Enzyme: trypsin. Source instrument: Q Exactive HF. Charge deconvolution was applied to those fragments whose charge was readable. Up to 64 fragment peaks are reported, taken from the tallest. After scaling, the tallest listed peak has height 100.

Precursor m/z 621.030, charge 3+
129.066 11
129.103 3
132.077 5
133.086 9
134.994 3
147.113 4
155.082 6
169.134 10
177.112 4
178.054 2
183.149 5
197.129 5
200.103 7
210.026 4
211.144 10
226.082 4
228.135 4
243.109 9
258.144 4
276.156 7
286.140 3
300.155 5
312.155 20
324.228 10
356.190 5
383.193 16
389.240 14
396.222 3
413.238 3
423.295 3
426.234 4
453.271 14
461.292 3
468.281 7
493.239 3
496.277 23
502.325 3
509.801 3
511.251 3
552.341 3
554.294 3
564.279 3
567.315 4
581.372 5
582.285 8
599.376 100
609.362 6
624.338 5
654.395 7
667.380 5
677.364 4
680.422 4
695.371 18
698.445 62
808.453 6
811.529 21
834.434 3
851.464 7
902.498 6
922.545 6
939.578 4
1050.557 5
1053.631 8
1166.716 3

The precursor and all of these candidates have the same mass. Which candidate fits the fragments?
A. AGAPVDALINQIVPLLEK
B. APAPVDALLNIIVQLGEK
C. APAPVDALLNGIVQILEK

Result: A, AGAPVDALINQIVPLLEK. Ion types: b and y; matched: 17 for A, 2 for B and 4 for C.

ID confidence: firm, 99%
Ion assignments: y5 = 599.376 | y6 = 698.445 | internal PVDAL = 496.277 | y7 = 811.529 | internal PVD = 312.155 | b8 = 695.371 | internal APVD = 383.193 | y3 = 389.240 | internal PLLE = 453.271 | b2 = 129.066 | internal PV-CO = 169.134 | internal PL = 211.144 | internal PLL = 324.228 | internal NQ = 243.109 | y9 = 1053.631 | b7 = 582.285 | b3 = 200.103 | y2 = 276.156 | b9 = 808.453 | internal PVDALI = 609.362 | internal DAL = 300.155 | internal PV = 197.129 | internal PL-CO = 183.149 | b11 = 1050.557 | a8 = 667.380 | y1 = 147.113 | internal IN = 228.135 | y2-H2O = 258.144 | b8-H2O = 677.364 | b6 = 511.251 | internal VDA = 286.140 | y1-H2O = 129.103 | internal IVPL = 423.295 | y4 = 502.325 | b7-H2O = 564.279 | y10 = 1166.716 | y8-H2O++ = 461.292 | b6-H2O = 493.239 | b5 = 396.222 | a7 = 554.294 | internal DALI = 413.238